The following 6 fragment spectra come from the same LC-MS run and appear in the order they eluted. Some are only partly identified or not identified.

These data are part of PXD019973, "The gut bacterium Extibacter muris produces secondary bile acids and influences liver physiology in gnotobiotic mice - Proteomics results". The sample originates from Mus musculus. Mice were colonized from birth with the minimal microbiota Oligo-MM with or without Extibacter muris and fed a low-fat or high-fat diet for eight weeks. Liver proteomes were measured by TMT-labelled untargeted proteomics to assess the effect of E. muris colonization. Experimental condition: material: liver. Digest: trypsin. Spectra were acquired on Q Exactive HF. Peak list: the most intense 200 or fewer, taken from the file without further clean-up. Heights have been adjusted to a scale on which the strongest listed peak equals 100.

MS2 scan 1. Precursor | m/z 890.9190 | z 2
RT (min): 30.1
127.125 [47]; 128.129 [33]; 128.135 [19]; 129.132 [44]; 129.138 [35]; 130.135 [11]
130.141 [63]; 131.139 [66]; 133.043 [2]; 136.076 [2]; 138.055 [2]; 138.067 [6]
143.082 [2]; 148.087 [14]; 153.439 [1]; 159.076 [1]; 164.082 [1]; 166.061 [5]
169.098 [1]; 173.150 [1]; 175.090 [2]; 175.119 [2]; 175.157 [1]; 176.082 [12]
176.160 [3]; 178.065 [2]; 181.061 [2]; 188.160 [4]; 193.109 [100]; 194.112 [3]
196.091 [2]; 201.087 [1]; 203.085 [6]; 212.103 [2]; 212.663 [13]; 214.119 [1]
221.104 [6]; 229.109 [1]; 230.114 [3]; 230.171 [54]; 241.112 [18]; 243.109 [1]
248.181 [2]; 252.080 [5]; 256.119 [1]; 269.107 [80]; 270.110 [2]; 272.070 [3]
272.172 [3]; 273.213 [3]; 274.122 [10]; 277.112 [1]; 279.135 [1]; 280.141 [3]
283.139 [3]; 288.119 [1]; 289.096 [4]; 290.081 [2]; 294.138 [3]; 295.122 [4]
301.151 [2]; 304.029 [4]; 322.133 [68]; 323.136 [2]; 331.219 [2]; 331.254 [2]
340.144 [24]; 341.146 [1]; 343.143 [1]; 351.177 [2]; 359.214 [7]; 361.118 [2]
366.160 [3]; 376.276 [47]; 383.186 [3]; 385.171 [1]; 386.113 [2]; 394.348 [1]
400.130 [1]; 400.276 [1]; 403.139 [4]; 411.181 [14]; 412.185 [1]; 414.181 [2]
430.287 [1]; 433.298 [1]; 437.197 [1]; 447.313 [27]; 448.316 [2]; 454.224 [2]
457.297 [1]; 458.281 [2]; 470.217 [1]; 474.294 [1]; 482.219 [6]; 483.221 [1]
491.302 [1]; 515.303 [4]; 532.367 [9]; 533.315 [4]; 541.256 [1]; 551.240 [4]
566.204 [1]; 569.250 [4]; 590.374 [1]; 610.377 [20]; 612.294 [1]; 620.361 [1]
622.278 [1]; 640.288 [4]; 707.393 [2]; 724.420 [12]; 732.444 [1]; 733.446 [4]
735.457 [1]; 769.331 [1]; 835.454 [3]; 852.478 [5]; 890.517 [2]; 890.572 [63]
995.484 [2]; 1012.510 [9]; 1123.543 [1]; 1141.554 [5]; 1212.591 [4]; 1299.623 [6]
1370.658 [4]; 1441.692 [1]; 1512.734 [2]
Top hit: HMAAASAEC[Carbamidomethyl]QNYAK[TMT6plex] [confident]
Assignments:
269.107	b2
322.133	b3-18
131.139	reporter
130.141	reporter
230.171	tag ion
127.125	reporter
376.276	y1
129.132	reporter
129.138	reporter
128.129	reporter
447.313	y2
340.144	b3
610.377	y3
128.135	reporter
241.112	a2
411.181	b4
724.420	y4
130.135	reporter
274.122	internal MAA
1012.510	y6
203.085	internal MA
1299.623	y9
482.219	b5
852.478	y5
1141.554	y7
551.240	b6-18
1370.658	y10
569.250	b6
289.096	internal C[Carbamidomethyl]Q
403.139	internal C[Carbamidomethyl]QN
1212.591	y8
640.288	b7
383.186	a4
835.454	y5-17
272.070	internal EC[Carbamidomethyl]-18
230.114	internal AAS
290.081	internal EC[Carbamidomethyl]
707.393	y4-17
454.224	a5
1512.734	y12
995.484	y6-17
143.082	internal AA
448.316	y2 isotope
136.076	imm Y
175.090	internal MA-28
301.151	internal AAAS
270.110	internal SAE-18
361.118	internal AEC[Carbamidomethyl]
133.043	imm C(cam)
212.103	internal AAS-18
323.136	b3-18 isotope
201.087	internal AE
541.256	a6
483.221	b5 isotope
769.331	b8
1123.543	y7-18
430.287	y2-17
214.119	internal AAA
385.171	b8^2
1441.692	y11
341.146	b3 isotope
288.119	internal SAE
622.278	b7-18
159.076	internal AS
243.109	internal QN
412.185	b4 isotope
612.294	a7
566.204	internal C[Carbamidomethyl]QNY

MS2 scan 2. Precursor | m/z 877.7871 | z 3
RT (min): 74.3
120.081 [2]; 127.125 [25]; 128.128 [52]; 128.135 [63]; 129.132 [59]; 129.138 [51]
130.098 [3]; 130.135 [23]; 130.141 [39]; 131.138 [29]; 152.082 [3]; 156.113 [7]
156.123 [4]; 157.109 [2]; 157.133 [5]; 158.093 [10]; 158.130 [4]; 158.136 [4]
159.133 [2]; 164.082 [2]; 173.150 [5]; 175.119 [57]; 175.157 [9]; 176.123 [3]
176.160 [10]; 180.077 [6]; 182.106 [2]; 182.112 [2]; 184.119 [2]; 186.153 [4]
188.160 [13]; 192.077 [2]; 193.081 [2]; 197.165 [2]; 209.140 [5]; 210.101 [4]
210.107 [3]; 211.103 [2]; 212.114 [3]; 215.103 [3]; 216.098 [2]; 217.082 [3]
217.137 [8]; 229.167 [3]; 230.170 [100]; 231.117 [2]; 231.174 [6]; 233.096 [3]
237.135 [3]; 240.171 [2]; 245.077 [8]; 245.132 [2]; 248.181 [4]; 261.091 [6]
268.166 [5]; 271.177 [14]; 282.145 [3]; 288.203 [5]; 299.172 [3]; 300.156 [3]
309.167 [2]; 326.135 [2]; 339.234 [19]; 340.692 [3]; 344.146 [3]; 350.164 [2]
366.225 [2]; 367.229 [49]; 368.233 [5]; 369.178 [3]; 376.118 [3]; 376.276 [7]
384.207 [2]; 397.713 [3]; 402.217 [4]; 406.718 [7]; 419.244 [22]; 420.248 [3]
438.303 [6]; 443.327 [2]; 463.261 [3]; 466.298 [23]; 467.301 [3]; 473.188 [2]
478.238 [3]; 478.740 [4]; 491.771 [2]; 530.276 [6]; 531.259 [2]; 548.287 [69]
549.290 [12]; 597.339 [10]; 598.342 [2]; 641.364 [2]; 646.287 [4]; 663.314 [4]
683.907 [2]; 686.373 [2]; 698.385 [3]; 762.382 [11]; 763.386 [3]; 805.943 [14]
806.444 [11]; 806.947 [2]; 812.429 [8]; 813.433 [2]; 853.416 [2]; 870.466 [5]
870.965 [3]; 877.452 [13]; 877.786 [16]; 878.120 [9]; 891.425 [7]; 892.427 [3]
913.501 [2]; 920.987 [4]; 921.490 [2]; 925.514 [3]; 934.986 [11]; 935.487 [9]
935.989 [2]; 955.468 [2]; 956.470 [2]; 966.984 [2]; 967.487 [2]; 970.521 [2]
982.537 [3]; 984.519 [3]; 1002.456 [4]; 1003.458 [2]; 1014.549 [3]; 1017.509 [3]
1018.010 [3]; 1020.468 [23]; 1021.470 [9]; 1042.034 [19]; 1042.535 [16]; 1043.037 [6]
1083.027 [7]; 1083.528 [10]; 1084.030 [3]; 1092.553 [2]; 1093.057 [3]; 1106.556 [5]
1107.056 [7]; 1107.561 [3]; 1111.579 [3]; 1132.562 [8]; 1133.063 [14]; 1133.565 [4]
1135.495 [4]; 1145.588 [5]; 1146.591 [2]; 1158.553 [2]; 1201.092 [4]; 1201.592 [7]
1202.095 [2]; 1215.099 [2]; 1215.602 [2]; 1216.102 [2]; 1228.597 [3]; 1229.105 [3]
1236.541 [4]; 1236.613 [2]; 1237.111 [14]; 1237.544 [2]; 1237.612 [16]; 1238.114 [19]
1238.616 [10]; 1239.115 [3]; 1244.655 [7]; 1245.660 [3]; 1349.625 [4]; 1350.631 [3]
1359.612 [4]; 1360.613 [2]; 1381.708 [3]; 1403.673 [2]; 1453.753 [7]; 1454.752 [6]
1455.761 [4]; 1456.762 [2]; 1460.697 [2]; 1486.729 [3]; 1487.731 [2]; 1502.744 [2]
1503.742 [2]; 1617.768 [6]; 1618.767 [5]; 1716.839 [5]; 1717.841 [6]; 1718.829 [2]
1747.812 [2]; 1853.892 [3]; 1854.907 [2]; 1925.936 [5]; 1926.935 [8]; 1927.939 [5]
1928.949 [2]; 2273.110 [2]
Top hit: no reliable match

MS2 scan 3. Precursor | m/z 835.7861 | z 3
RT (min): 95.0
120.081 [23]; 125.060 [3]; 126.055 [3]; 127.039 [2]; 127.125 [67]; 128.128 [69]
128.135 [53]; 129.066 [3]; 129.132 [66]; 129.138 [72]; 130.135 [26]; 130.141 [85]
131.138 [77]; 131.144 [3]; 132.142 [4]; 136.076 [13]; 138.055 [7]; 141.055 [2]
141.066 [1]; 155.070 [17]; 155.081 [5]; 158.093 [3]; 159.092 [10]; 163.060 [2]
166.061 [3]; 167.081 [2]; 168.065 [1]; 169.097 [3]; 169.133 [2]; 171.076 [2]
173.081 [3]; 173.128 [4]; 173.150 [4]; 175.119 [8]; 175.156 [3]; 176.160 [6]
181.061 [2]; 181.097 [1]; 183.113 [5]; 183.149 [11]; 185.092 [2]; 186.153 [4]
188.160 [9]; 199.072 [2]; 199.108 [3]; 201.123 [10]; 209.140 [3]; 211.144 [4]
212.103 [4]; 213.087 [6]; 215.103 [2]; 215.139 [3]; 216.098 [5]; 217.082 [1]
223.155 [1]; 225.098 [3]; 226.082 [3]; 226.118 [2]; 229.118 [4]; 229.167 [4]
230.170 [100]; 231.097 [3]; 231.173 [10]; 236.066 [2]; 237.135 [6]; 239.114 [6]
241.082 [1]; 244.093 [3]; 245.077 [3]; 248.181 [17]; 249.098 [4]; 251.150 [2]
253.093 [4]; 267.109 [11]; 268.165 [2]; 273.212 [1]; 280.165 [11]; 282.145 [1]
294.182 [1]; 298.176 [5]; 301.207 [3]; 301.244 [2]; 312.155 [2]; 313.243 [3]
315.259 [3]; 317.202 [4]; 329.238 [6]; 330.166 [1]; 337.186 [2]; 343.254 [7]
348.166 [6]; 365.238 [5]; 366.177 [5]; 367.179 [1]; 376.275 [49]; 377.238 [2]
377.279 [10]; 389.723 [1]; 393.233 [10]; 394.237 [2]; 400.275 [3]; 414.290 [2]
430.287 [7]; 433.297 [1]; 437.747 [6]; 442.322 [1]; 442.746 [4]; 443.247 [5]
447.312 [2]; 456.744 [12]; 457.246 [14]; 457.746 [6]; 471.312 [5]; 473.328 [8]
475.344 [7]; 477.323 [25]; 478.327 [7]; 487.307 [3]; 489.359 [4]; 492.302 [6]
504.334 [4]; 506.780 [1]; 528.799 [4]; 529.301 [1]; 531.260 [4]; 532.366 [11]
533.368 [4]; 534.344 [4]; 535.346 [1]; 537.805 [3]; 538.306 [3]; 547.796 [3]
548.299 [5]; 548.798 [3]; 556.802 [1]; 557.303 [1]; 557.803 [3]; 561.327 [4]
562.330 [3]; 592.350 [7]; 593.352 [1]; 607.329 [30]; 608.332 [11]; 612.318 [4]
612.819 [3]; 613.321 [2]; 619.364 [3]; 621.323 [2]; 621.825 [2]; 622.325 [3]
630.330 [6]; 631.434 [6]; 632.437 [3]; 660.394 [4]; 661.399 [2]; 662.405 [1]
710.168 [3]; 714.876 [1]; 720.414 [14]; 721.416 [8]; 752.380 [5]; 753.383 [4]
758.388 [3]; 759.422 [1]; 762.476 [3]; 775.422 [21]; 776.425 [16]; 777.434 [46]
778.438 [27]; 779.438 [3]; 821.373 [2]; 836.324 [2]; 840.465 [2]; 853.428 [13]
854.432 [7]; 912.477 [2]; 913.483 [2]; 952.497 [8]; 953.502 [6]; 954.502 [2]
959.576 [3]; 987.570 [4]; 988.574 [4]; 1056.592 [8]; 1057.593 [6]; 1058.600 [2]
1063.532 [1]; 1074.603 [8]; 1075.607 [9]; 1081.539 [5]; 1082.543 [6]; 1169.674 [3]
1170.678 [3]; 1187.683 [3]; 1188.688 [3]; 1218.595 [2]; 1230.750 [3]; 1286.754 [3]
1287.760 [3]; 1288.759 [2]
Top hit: [TMT6plex]-SLMVDHVTEVSQWMVGVK[TMT6plex] with an M+2 precursor [fairly confident] or [TMT6plex]-SLMVDHVTEVSQ[Deamidated]WMVGVK[TMT6plex] with an M+1 precursor [doubtful]
Assignments (top candidate):
230.170	tag ion
130.141	reporter
131.138	reporter
129.138	reporter
128.128	reporter
127.125	reporter
129.132	reporter
128.135	reporter
376.275	y1
130.135	reporter
775.422	b5
776.425	b5 isotope
457.246	b6^2 isotope
456.744	b6^2
532.366	y3
231.173	tag ion isotope
159.092	imm W
377.279	y1 isotope
430.287	b2
475.344	y2
631.434	y4
457.746	b6^2 2nd isotope
548.299	b8-18^2 isotope
660.394	b4
132.142	reporter isotope
612.318	b9-18^2
561.327	b3
317.202	b1
533.368	y3 isotope
622.325	b9^2 2nd isotope
548.798	b8-18^2 2nd isotope
547.796	b8-18^2
131.144	reporter
612.819	b9-18^2 isotope
562.330	b3 isotope
557.803	b8^2 2nd isotope
632.437	y4 isotope
762.476	y5
613.321	b9-18^2 2nd isotope
913.483	y14-18^2
621.825	b9^2 isotope
621.323	b9^2
912.477	b6
661.399	b4 isotope
557.303	b8^2 isotope
662.405	b4 2nd isotope
556.802	b8^2
Looks chimeric with: [TMT6plex]-YVDLGPISLVHEVTC[Carbamidomethyl]DTK[TMT6plex] (3+), giving y2 477.323, b2 492.302, y3 592.350, b3 607.329, b4 720.414, y4 752.380, b5 777.434, y5 853.428, y6 952.497, b7 987.570, b8 1074.603, y7 1081.539, b9 1187.683, y8 1218.595, b10 1286.754

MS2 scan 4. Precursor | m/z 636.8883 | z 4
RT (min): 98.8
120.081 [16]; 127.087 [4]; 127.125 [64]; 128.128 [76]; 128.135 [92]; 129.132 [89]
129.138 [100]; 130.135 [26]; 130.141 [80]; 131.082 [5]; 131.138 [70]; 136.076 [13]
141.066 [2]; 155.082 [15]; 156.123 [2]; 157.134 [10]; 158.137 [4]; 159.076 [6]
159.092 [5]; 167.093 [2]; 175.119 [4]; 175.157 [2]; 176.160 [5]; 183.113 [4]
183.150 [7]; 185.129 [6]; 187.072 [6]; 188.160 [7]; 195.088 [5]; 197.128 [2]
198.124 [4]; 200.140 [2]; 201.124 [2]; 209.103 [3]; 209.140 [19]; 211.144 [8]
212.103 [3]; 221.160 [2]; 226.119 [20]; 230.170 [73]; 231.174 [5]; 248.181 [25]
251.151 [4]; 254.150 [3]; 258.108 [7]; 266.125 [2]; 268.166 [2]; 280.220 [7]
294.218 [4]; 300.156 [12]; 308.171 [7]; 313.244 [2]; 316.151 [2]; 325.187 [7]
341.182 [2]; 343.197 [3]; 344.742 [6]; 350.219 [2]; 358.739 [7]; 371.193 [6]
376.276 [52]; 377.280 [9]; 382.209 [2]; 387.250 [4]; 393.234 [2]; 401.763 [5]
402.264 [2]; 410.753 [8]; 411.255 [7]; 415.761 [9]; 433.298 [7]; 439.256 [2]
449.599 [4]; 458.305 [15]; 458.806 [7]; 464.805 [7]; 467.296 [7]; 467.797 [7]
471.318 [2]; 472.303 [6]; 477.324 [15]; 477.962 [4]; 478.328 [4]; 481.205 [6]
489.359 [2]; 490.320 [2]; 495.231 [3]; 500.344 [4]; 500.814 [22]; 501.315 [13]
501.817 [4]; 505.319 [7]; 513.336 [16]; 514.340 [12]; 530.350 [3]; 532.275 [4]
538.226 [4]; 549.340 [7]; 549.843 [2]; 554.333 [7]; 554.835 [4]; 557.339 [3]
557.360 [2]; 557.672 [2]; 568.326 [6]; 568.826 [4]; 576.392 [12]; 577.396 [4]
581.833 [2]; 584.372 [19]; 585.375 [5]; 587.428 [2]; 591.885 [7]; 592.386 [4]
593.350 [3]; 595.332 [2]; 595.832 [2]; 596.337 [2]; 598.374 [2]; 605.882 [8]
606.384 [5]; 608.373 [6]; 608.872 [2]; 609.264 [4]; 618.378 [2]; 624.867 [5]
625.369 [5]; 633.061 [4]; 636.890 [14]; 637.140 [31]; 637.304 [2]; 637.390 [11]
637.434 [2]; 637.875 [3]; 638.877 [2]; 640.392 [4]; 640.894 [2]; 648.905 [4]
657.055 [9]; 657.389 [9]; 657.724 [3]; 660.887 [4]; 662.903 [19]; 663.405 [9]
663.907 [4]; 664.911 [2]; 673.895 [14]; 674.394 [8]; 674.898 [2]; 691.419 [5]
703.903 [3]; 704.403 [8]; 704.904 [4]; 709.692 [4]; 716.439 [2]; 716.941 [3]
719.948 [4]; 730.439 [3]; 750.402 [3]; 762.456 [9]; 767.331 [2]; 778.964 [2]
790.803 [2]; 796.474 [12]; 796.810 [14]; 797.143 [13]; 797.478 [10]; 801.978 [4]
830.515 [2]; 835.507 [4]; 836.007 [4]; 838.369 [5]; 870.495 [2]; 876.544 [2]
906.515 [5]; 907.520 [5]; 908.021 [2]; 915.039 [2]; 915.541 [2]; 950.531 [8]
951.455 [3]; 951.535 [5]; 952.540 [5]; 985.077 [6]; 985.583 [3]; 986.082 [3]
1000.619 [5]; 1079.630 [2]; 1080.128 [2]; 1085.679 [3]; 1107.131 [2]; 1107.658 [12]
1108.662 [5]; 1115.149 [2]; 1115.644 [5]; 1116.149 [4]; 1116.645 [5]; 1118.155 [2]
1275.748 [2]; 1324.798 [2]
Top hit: unidentified

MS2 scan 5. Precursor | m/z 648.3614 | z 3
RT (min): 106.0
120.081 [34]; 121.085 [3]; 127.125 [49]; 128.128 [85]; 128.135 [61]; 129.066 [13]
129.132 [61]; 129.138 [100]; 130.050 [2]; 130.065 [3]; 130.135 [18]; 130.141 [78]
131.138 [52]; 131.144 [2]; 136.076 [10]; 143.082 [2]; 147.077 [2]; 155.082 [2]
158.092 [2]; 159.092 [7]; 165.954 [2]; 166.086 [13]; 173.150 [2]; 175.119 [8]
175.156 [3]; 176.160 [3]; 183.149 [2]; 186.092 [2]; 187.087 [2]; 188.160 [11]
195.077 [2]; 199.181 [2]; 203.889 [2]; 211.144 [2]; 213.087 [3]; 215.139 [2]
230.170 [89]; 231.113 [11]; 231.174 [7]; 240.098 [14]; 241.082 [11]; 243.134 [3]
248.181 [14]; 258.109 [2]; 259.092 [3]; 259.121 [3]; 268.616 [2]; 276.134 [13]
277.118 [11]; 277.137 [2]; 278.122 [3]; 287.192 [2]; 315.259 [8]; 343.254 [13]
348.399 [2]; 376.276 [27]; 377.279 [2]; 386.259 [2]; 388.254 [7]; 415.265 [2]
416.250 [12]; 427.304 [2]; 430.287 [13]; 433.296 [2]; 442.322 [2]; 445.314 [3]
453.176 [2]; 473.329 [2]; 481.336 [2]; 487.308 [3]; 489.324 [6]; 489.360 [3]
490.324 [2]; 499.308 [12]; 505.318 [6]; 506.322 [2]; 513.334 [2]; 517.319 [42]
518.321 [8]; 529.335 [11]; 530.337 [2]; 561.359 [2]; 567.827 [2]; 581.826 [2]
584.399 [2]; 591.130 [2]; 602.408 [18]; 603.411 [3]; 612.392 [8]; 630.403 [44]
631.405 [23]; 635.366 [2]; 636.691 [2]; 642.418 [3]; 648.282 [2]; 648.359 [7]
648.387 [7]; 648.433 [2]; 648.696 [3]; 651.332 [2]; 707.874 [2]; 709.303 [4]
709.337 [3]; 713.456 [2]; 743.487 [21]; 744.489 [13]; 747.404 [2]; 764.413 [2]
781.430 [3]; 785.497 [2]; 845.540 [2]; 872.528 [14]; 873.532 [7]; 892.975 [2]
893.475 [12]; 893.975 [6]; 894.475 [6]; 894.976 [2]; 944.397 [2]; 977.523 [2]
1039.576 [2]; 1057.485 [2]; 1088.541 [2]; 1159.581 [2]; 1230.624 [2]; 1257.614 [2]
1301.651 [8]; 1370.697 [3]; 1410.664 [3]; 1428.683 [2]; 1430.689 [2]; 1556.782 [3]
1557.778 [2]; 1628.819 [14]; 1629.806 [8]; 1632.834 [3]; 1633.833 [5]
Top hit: [TMT6plex]-WLLAAAGVEFEEK[TMT6plex] + a sodium ion in place of a proton (+21.982 Da) (site open) [fairly confident]
Assignments:
129.138	reporter
230.170	tag ion
128.128	reporter
130.141	reporter
129.132	reporter
128.135	reporter
131.138	reporter
127.125	reporter
120.081	imm F
376.276	y1
130.135	reporter
416.250	b1
529.335	b2
1301.651	y10
388.254	a1
231.174	tag ion isotope
648.359	prec^3
159.092	imm W
505.318	y2
121.085	imm F isotope
642.418	b3
781.430	y4
648.696	prec^3 isotope
487.308	y2-18
764.413	y12^2
1230.624	y9
530.337	b2 isotope
713.456	b4
1088.541	y7
131.144	reporter
506.322	y2 isotope
651.332	y10^2
1159.581	y8
707.874	y11^2
377.279	y1 isotope

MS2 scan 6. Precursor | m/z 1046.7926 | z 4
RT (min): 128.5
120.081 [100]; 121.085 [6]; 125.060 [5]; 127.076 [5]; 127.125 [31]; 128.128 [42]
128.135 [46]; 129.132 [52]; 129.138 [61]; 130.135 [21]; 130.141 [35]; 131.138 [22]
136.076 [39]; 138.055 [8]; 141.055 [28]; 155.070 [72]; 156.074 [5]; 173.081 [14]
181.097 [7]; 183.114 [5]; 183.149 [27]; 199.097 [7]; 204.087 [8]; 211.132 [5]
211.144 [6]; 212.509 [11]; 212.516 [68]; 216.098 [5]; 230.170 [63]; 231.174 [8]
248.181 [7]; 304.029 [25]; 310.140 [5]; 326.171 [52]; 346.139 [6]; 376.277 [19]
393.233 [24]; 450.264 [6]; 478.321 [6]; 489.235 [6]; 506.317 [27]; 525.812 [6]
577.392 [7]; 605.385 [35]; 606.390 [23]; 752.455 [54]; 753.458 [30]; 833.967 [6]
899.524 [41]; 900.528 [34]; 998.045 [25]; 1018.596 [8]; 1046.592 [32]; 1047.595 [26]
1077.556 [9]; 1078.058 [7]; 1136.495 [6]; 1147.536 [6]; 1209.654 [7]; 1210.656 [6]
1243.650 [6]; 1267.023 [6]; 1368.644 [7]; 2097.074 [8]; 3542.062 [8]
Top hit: [TMT6plex]-YLVFFFYPLDFTFVC[Carbamidomethyl]PTEIIAFGDRIEEFK[TMT6plex] with an M+2 precursor [fairly confident]
Assignments:
120.081	imm F
230.170	tag ion
129.138	reporter
752.455	b4
326.171	internal PLD
129.132	reporter
128.135	reporter
128.128	reporter
899.524	b5
136.076	imm Y
605.385	b3
130.141	reporter
900.528	b5 isotope
127.125	reporter
753.458	b4 isotope
506.317	b2
183.149	internal PL-28
393.233	b1
606.390	b3 isotope
131.138	reporter
130.135	reporter
376.277	y1
1077.556	y16^2
231.174	tag ion isotope
1078.058	y16^2 isotope
1209.654	b7
577.392	a3
211.144	internal PL
489.235	internal YPLD
1210.656	b7 isotope
121.085	imm F isotope
525.812	y6^2
478.321	a2
833.967	y12^2